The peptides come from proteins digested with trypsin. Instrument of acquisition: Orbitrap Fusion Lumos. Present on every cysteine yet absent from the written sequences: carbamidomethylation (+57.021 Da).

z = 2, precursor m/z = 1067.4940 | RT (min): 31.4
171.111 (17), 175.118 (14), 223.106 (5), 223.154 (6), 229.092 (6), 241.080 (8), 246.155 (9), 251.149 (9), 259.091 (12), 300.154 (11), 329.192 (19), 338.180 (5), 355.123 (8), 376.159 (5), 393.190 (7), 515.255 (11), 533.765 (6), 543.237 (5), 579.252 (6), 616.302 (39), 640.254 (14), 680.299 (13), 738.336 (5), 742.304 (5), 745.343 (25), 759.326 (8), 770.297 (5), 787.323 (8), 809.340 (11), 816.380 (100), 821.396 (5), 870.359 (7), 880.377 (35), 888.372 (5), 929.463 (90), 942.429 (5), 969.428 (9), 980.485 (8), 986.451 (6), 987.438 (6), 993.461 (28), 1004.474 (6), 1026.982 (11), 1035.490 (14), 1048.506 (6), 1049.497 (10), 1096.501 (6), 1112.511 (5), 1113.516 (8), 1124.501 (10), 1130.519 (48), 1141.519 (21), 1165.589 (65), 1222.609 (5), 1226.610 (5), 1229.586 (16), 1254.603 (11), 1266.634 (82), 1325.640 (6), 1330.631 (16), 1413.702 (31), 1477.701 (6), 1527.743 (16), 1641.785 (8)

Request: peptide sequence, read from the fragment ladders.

Precursor at m/z 1067.4940 and 2+, hence neutral mass 2132.973 Da.

y series (read from the C-terminus; start 19.018, water plus a proton):
y1 175.118: +156.100 = R
y2 246.155: +71.037 = A
y3 393.190: +147.035 = M(+15.99)
y? 579.252: +186.062 = a mass that would fit W, or A + D, or E + G
y? 680.299: +101.047 = T
y? 809.340: +129.041 = E
y? 880.377: +71.037 = A
y? 993.461: +113.084 = L/I
y? 1130.519: +137.058 = H
y? 1229.586: +99.067 = V
y? 1330.631: +101.045 = T
y? 1477.701: +147.070 = F
The gap from the last y ion to the whole peptide (MH+) is 656.28, which corresponds to unidentified residues

Take a proton (1.007) as the start and read the b series from the N-terminus:
b2 171.111: +170.104 = a mass that would fit A + V, or G + L/I
b3 300.154: +129.043 = E
b5 543.237: +243.083 = a mass that would fit D + Q, or E + N, or G + W
b? 1141.519: +598.282 = unidentified residues
b? 1254.603: +113.084 = L/I
b? 1325.640: +71.037 = A

Across the two ladders, b 543.237 to the complement of y 1477.701: 114.05 = N

Putting the steps together: [170.104 Da]E[243.083 Da]NFTVHLAET[186.062 Da]M(ox)AR. This is not a full sequence. L = Leu or Ile.

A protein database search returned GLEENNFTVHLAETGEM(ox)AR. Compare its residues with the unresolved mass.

170.104 = GL (calculated 170.106)
243.083 = EN (calculated 243.086)
186.062 = GE (calculated 186.064)
Its calculated mass is 2132.980 Da, and the precursor gives 2132.973.

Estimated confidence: secure, 99%
Fragment ions: 171.111 -> b2 | 175.118 -> y1 | 246.155 -> y2 | 300.154 -> b3 | 329.192 -> y3-64 | 338.180 -> int TVH | 376.159 -> y3-17 | 393.190 -> y3 | 515.255 -> y5-64 | 543.237 -> b5 | 579.252 -> y5 | 616.302 -> y6-64 | 640.254 -> b6-17 | 680.299 -> y6 | 745.343 -> y7-64 | 787.323 -> b7-17 | 809.340 -> y7 | 816.380 -> y8-64 | 880.377 -> y8 | 888.372 -> b8-17 | 929.463 -> y9-64 | 986.451 -> b9-18 | 987.438 -> b9-17 | 993.461 -> y9 | 1035.490 -> p-64(2+) | 1112.511 -> y10-18 | 1124.501 -> b10-17 | 1130.519 -> y10 | 1141.519 -> b10 | 1165.589 -> y11-64 | 1226.610 -> a11 | 1229.586 -> y11 | 1254.603 -> b11 | 1266.634 -> y12-64 | 1325.640 -> b12 | 1330.631 -> y12 | 1413.702 -> y13-64 | 1477.701 -> y13 | 1527.743 -> y14-64 | 1641.785 -> y15-64